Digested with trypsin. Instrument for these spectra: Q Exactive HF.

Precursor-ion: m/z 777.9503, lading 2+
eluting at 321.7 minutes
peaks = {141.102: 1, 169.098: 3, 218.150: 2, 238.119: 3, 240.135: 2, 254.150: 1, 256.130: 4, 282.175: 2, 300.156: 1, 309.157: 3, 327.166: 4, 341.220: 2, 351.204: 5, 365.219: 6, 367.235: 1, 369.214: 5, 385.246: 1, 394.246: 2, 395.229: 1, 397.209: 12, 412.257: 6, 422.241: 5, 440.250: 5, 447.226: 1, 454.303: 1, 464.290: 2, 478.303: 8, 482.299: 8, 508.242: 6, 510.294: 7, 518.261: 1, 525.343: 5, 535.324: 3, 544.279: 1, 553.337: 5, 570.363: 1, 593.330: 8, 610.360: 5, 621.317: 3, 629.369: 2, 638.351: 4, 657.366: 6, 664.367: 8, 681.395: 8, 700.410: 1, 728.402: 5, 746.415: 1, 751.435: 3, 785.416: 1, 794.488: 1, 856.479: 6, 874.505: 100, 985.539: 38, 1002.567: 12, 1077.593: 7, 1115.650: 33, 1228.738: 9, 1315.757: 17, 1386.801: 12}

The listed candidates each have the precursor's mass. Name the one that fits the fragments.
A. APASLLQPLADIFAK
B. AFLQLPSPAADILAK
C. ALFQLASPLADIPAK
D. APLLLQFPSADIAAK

Choice A, APASLLQPLADIFAK. Match counts for b and y ions: 18 for A, 1 for B, 1 for C and 3 for D.

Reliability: high
Annotated peaks:
a2 141.10
b2 169.10
y2 218.15
int PAS-H2O 238.12
b3 240.14
int PAS 256.13
int LAD 300.16
b4-H2O 309.16
b4 327.17
y3 365.22
int PASL 369.21
int ASLL 385.25
int PLAD 397.21
a5 412.26
b5-H2O 422.24
b5 440.25
int ADIF 447.23
y4 478.30
int PASLL 482.30
int PLADI 510.29
a6 525.34
b6-H2O 535.32
b6 553.34
y5 593.33
int PASLLQ 610.36
int PLADIF 657.37
y6 664.37
b7 681.40
y8 874.51
y9-NH3 985.54
y9 1002.57
b11 1077.59
y10 1115.65
y11 1228.74
y12 1315.76
y13 1386.80